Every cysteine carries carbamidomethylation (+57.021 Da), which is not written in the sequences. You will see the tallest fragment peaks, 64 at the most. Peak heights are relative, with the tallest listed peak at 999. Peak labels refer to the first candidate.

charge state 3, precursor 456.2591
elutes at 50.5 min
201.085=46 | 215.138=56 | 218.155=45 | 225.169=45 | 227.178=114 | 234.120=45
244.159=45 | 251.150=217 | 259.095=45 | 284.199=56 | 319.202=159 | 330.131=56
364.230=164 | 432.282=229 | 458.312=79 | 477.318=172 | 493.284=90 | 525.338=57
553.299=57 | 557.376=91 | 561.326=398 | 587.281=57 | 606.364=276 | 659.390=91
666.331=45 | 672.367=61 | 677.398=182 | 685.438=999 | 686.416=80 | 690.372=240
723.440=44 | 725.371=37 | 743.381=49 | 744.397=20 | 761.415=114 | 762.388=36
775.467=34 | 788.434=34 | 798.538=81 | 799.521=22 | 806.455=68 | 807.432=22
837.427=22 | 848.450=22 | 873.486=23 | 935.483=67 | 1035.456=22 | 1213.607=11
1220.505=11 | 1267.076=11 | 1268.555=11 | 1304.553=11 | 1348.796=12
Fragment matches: 319.202 is y3 +TAK, 432.282 is y4 +L, 561.326 is y5 +E, 690.372 is y6 +E, 761.415 is y7 +A, 251.150 is b2 +IH, 364.230 is b3 +L, 477.318 is b4 +L, 606.364 is b5 +E, 677.398 is b6 +A, 806.455 is b7 +E, 935.483 is b8 +E, 672.367 is y6-H2O, 743.381 is y7-H2O, 659.390 is b6-H2O, 788.434 is b7-H2O, 215.138 is internal LT, 227.178 is internal LL, 259.095 is internal EE, 330.131 is internal EAE
Call: IHLLEAEELTAK (0.99)
PTMs: none | Monoisotopic mass: 1365.7504 Da | Precursor mass error: +3.7 ppm | Bond coverage: 8 of 11 | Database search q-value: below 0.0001 | Precursor neutral mass: 1365.755 Da

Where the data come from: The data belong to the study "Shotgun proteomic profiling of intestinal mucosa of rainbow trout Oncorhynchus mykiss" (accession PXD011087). Sample organism: Oncorhynchus mykiss. Proteins were subjected to digestion with trypsin. Instrument | TripleTOF 5600.